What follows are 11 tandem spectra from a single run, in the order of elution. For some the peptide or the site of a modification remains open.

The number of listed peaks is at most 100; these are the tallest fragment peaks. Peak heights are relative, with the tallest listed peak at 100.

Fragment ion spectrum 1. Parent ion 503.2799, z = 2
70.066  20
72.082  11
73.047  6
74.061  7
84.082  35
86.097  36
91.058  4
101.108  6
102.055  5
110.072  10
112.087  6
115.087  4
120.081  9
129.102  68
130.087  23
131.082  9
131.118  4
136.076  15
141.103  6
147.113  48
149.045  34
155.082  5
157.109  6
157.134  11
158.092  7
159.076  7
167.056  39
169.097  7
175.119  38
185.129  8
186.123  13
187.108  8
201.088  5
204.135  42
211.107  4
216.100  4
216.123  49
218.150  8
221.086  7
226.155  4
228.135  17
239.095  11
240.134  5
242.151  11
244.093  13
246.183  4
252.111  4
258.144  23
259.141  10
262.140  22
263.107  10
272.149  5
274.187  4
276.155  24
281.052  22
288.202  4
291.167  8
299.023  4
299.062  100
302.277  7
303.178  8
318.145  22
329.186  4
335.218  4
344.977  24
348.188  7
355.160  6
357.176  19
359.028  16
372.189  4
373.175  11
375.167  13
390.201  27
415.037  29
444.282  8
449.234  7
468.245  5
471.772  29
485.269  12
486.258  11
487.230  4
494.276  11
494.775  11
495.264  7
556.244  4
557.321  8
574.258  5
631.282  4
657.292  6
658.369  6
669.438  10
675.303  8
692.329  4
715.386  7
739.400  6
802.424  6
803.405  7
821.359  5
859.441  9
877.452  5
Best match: RC(+71.04)LITGSGK (prob. 70%); alternatively anything else (prob. 30%)
Annotation:
74.061 → immonium T
84.082 → immonium K-NH3
86.097 → immonium L/I
101.108 → immonium K
112.087 → immonium R-NH3
129.102 → y1-H2O
130.087 → y1-NH3
147.113 → y1
186.123 → y2-H2O
187.108 → y2-NH3
204.135 → y2
291.167 → y3
348.188 → y4
449.234 → y5
494.276 → precursor-H2O^2
494.775 → precursor-H2O^2 M+1
557.321 → b4
658.369 → b5
715.386 → b6
802.424 → b7
859.441 → b8

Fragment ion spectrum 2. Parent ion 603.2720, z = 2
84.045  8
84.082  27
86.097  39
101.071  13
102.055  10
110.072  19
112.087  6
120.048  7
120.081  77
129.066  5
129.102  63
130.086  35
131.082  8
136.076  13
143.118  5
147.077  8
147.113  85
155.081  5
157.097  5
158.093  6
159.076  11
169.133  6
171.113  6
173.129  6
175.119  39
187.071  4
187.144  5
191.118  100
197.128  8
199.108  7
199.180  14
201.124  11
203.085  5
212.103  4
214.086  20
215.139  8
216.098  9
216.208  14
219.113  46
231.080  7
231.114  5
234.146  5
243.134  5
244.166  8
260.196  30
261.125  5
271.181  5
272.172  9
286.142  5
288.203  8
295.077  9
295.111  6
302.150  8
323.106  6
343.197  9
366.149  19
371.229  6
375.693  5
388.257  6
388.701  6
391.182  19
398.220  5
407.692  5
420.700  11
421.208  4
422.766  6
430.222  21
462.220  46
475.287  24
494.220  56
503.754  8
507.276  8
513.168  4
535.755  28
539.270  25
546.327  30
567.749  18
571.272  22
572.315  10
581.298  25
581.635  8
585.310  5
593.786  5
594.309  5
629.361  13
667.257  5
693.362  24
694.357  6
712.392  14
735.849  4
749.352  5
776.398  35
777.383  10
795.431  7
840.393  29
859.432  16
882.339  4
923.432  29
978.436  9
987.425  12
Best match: AFM(+15.99)MM(+31.99)ASQIK (prob. 45%); alternatively AFM(+15.99)M(+31.99)MASQIK (prob. 40%)
Positional isomers that this scan does not fully resolve.
Source protein: Rab1B, RAB family GTPase (Rab1B, D7FNV2)
Annotation for the first candidate:
84.045 → immonium Q-NH3
84.082 → immonium K-NH3
86.097 → immonium L/I
101.071 → immonium Q
120.081 → immonium F
129.102 → y1-H2O
130.086 → y1-NH3
147.113 → y1
191.118 → a2
219.113 → b2
260.196 → y2
302.150 → b3-CH4SO
366.149 → b3
371.229 → y3-NH3
388.257 → y3
420.700 → y7^2
462.220 → y8-CH4SO^2
475.287 → y4
494.220 → y8^2
535.755 → y9-CH4SO^2
546.327 → y5
567.749 → y9^2
571.272 → precursor-CH4SO^2
667.257 → b6-CH4SO
840.393 → y7
923.432 → y8-CH4SO
987.425 → y8

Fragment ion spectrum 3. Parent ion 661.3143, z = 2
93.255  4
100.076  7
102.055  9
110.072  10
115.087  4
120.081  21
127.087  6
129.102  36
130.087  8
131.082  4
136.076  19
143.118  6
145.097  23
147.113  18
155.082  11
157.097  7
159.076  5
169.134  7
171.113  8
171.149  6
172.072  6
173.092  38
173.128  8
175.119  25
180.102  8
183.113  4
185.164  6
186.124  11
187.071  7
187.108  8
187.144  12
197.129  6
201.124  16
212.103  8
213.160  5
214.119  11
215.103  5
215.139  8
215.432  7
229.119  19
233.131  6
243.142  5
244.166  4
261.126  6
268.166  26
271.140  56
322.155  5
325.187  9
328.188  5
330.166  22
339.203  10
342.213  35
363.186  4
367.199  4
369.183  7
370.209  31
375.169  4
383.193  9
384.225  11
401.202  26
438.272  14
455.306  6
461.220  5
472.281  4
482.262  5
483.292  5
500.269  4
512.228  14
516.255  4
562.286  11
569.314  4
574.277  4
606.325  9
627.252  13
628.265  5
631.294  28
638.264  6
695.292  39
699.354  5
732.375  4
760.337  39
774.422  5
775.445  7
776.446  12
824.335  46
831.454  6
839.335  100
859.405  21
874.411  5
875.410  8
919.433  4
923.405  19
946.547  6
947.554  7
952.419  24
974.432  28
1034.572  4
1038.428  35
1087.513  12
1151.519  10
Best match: VGNVIPDDYC(+71.04)R (prob. 75%); alternatively anything else (prob. 25%)
Annotation:
129.102 → a2
136.076 → immonium Y
157.097 → b2
175.119 → y1
271.140 → b3
342.213 → a4
370.209 → b4
384.225 → int. GNVI
483.292 → b5
512.228 → y3
627.252 → y4
839.335 → y6
952.419 → y7

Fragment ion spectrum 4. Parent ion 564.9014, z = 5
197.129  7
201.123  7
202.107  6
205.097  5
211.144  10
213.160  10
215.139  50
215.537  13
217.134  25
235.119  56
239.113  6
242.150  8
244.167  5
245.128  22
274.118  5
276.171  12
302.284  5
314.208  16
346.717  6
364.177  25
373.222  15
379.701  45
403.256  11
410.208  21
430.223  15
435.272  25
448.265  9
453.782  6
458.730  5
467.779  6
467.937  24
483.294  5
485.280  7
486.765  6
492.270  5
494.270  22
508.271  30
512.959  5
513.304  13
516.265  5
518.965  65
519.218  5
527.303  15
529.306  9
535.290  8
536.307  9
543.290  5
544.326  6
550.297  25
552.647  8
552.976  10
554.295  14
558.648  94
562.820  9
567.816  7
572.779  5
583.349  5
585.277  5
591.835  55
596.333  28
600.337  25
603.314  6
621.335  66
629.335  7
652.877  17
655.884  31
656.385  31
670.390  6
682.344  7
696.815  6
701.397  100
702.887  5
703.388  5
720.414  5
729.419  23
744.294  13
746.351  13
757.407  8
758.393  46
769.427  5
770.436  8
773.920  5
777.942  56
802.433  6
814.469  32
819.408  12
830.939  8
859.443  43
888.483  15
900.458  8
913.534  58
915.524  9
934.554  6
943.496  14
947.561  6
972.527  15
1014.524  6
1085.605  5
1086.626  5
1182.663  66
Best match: AKAPSSPFGGLFGGN(+0.98)GGNGAKPAAPKPAAPK (prob. 20%); alternatively AKAPSSPFGGLFGGNGGN(+0.98)GAKPAAPKPAAPK (prob. 15%); alternatively anything else (prob. 65%)
Positional isomers that this scan does not fully resolve.
Annotation for the first candidate:
242.150 → y5^2
244.167 → y2
483.294 → y5
535.290 → y18^3
554.295 → y19^3
603.314 → y20^3
621.335 → b7-H2O
773.920 → y17^2
802.433 → y18^2
830.939 → y19^2
900.458 → b10
947.561 → y10

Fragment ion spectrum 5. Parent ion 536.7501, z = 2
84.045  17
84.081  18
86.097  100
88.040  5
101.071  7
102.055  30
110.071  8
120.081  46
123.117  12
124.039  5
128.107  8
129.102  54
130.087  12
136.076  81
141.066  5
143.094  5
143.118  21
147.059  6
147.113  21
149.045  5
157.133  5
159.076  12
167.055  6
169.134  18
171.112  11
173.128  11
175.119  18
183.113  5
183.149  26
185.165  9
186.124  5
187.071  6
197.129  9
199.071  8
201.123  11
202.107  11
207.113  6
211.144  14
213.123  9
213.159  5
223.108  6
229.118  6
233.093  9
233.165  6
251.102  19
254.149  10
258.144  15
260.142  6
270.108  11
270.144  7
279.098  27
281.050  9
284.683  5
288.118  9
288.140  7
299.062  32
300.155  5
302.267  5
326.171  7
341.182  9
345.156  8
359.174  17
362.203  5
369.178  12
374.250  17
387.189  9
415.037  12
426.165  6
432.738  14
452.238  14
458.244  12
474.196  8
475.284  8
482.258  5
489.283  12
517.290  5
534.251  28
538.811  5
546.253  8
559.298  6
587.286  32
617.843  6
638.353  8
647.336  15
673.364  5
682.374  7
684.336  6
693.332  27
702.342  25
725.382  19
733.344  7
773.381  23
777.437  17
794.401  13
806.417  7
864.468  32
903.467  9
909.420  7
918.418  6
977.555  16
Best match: YDFLGDNTK (prob. 90%)
Mods: none
Precursor mass error: -1.5 ppm
Bond coverage: 5 of 8
Source protein: Pyruvate kinase (Esi_0349_0012, D7FYR2)
Residues whose order the peaks leave open: Y1-D2, G5-D6, N7-T8
Annotation:
84.081 → immonium K-NH3
86.097 → immonium L/I
88.040 → immonium D
120.081 → immonium F
129.102 → y1-H2O
130.087 → y1-NH3
136.076 → immonium Y
147.113 → y1
251.102 → a2
279.098 → b2
362.203 → y3
426.165 → b3
534.251 → y5
647.336 → y6
794.401 → y7

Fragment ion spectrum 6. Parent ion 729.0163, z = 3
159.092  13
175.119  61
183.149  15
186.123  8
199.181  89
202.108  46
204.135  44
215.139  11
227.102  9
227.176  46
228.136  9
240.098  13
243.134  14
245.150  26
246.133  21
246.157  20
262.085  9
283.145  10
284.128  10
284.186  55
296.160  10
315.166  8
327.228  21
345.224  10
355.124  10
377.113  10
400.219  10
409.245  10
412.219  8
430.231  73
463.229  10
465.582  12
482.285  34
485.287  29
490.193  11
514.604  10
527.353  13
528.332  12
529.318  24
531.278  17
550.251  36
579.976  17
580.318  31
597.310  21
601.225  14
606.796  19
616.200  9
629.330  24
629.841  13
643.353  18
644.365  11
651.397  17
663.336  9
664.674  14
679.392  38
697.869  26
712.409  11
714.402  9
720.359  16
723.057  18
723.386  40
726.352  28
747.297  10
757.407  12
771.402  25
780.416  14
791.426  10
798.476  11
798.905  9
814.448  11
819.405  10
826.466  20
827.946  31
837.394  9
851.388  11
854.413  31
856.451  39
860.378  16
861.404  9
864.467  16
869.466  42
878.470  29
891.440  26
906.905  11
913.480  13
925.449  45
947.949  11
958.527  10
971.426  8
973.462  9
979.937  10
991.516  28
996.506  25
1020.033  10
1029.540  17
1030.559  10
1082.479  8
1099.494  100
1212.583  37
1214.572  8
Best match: ILEQDM(+15.99)NLIC(+71.04)AQEDHVAR (prob. 75%); alternatively anything else (prob. 25%)
Annotation:
175.119 → y1
199.181 → a2
227.176 → b2
246.157 → y2
345.224 → y3
377.113 → int. DM(+15.99)N
463.229 → y8^2
482.285 → y4
490.193 → int. DM(+15.99)NL
550.251 → y9^2
597.310 → y5
606.796 → y10^2
663.336 → y11^2
720.359 → y12^2
726.352 → y6
837.394 → y7-NH3
851.388 → y14^2
854.413 → y7
860.378 → b7
906.905 → y15-NH3^2
925.449 → y8
971.426 → y16-NH3^2
973.462 → b8
979.937 → y16^2
1082.479 → y9-NH3
1099.494 → y9
1212.583 → y10

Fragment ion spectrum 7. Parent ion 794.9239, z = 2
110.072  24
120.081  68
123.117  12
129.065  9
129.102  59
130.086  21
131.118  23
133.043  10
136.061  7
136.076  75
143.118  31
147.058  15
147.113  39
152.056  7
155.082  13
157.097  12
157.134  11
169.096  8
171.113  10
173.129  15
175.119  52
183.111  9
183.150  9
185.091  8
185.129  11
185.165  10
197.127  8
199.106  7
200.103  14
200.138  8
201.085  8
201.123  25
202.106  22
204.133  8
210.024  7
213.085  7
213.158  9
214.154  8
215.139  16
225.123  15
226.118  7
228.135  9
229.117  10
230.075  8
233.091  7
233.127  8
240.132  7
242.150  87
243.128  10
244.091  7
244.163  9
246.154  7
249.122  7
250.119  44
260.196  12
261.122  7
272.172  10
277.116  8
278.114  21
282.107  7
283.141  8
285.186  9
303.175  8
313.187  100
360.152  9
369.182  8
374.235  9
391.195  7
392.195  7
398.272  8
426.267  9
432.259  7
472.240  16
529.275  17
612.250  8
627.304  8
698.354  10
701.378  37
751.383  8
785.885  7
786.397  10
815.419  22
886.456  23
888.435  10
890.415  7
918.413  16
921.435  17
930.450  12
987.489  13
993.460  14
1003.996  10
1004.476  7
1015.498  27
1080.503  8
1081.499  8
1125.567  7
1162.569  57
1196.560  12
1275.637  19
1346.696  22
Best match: LQAIFEANPVMQAR as its M+1 isotope (prob. 99%)
Mods: none
Bond coverage: 9 of 13
Source protein: PFtsY, plastid signal recognition particle receptor (PFtsY, D7FVJ7)
Residues whose order the peaks leave open: L1-Q2, P9-Q12
Annotation:
120.081 → immonium F
175.119 → y1
214.154 → a2
225.123 → b2-NH3
242.150 → b2
246.154 → y2
283.141 → int. ANP
313.187 → b3
426.267 → b4
701.378 → y6
815.419 → y7
886.456 → y8
1015.498 → y9
1162.569 → y10
1346.696 → y12

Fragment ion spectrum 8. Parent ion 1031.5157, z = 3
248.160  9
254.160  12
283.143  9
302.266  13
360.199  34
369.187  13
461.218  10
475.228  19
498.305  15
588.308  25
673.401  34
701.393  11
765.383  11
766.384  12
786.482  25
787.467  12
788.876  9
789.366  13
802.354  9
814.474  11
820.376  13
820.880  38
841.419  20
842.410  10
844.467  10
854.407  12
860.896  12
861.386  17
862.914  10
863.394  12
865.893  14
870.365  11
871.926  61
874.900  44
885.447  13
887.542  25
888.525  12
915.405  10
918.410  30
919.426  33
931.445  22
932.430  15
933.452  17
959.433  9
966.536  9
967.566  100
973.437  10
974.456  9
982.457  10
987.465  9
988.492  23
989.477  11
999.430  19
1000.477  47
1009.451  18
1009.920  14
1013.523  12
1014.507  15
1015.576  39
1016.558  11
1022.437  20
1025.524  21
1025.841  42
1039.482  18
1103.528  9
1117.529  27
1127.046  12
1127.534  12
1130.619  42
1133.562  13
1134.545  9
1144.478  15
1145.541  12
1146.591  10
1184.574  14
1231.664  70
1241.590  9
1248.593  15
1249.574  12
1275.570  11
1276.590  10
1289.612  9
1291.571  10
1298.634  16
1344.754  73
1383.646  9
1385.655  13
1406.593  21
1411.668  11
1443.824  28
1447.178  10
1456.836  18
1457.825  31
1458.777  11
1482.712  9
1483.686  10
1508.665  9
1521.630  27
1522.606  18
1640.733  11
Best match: KAAGGLNNDFEC(+71.04)DDKVLTDQTIGNLLTR (prob. 90%)
Mods: propionamide on C12
Precursor mass error: +0.3 ppm
Bond coverage: 17 of 27
Source protein: 38 kDa ribosome-associated protein (38, D8LDG3)
Residues whose order the peaks leave open: G4-L6, N7-D9, G23-R28
Annotation:
498.305 → b6
673.401 → y6
786.482 → y7
841.419 → b9
865.893 → b16-H2O^2
874.900 → b16^2
887.542 → y8
931.445 → b17^2
973.437 → b18-NH3^2
988.492 → b10
1015.576 → y9
1025.524 → precursor-H2O^3
1025.841 → precursor-NH3^3
1039.482 → b19^2
1103.528 → b20^2
1117.529 → b11
1130.619 → y10
1231.664 → y11
1289.612 → y22-NH3^2
1291.571 → b12
1344.754 → y12
1406.593 → b13
1411.668 → y25^2
1443.824 → y13
1482.712 → y27^2
1521.630 → b14

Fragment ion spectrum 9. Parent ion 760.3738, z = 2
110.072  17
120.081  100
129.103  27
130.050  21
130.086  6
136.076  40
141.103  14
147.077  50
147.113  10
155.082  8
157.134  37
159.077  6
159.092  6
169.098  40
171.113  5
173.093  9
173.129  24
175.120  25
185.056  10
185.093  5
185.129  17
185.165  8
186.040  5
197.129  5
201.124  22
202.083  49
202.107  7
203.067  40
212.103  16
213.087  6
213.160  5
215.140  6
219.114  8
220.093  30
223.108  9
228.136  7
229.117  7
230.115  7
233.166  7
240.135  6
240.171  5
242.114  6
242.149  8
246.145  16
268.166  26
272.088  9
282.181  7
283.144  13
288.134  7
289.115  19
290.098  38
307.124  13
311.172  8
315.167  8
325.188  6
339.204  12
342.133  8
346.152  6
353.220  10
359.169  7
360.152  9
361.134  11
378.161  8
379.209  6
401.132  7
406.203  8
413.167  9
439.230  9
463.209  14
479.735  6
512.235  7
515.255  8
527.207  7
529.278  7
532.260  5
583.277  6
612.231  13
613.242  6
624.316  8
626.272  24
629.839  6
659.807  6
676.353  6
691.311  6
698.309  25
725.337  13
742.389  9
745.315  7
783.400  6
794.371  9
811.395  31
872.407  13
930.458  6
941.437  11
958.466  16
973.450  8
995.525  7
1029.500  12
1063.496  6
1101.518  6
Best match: AIPAVGNSGDLFASNS (prob. 90%)
Mods: none
Precursor mass error: +1.1 ppm
Bond coverage: 7 of 15
Source protein: EF-hand domain-containing protein (Esi_0012_0179, D8LDM0)
Residues whose order the peaks leave open: A1-I2, V5-L11, N15-S16
Annotation:
120.081 → immonium F
157.134 → a2
185.129 → b2
202.083 → y2-H2O
203.067 → y2-NH3
220.093 → y2
228.136 → int. AVG
268.166 → int. PAV
282.181 → b3
289.115 → y3-H2O
290.098 → y3-NH3
307.124 → y3
325.188 → int. PAVG
353.220 → b4
360.152 → y4-H2O
361.134 → y4-NH3
378.161 → y4
439.230 → int. PAVGN
995.525 → b11

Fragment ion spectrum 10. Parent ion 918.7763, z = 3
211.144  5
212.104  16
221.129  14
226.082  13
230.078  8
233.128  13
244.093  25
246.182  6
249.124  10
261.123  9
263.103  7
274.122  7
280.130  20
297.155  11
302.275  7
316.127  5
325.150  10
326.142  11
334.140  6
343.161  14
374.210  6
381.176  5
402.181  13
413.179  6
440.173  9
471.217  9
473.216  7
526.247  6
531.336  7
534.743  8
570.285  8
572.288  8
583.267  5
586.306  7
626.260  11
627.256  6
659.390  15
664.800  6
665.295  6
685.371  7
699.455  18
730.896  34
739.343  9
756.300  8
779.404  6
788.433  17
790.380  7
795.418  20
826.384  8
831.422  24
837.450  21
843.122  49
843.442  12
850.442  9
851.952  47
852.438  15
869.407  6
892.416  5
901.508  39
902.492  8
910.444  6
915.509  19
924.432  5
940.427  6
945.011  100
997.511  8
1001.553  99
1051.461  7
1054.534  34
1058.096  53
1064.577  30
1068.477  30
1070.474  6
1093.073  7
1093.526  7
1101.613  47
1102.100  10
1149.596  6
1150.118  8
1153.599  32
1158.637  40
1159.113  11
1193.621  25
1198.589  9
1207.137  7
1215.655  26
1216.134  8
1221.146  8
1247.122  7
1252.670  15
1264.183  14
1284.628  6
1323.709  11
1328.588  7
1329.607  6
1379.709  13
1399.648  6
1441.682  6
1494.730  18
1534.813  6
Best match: MVHEELSNQPYIINDLVGASYTFN (prob. 90%)
Mods: none
Precursor mass error: +2.3 ppm
Bond coverage: 11 of 23
Source protein: Light harvesting complex protein (LHCP42, D7G1R7)
Residues whose order the peaks leave open: M1-E5, I13-D15, L16-Y21, F23-N24
Annotation:
263.103 → y2-NH3
280.130 → y2
381.176 → y3
534.743 → b9^2
583.267 → b10^2
626.260 → b5
664.800 → b11^2
739.343 → b6
826.384 → b7
892.416 → b15^2
940.427 → b8
1051.461 → b9-NH3
1068.477 → b9
1328.588 → b11
1441.682 → b12

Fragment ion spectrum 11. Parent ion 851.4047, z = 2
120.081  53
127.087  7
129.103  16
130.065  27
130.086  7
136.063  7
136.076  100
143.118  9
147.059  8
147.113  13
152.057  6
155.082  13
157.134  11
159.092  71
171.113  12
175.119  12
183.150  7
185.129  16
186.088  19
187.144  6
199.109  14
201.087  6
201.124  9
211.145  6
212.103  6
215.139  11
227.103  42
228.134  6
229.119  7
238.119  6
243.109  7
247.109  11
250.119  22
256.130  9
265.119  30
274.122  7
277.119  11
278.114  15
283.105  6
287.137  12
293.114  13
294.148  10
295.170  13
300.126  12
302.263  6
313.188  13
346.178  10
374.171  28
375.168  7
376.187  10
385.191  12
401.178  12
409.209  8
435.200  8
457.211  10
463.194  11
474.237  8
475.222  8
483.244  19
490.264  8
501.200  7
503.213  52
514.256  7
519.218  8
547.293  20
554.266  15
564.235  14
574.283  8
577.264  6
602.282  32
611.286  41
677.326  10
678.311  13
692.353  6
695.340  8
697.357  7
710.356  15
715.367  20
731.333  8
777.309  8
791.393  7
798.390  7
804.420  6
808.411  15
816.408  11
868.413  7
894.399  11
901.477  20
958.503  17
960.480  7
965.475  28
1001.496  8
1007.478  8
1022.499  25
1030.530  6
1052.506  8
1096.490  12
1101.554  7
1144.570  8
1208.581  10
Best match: EYPEFEVLTGQNYL (prob. 75%); alternatively anything else (prob. 25%)
Annotation:
120.081 → immonium F
136.076 → immonium Y
265.119 → a2
287.137 → int. TGQ
293.114 → b2
295.170 → y2
374.171 → int. PEF
376.187 → int. FEV
401.178 → int. TGQN
409.209 → y3
463.194 → int. GQNY
501.200 → b4-H2O
503.213 → int. PEFE
519.218 → b4
577.264 → y5-NH3
602.282 → int. PEFEV
677.326 → y6-H2O
678.311 → y6-NH3
695.340 → y6
715.367 → int. PEFEVL
777.309 → b6-H2O
791.393 → y7-NH3
808.411 → y7
894.399 → b7
1007.478 → b8

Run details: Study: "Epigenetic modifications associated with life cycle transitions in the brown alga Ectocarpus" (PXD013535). The sample was obtained from Ectocarpus siliculosus. The sample: strain: Ec32; material: histones from isolated nuclei; extract: acid-extracted histones, SDS-PAGE gel band, protease digest. Protein cleavage by trypsin. The measurements used Q Exactive HF-X as the mass spectrometer and HCD for fragmentation.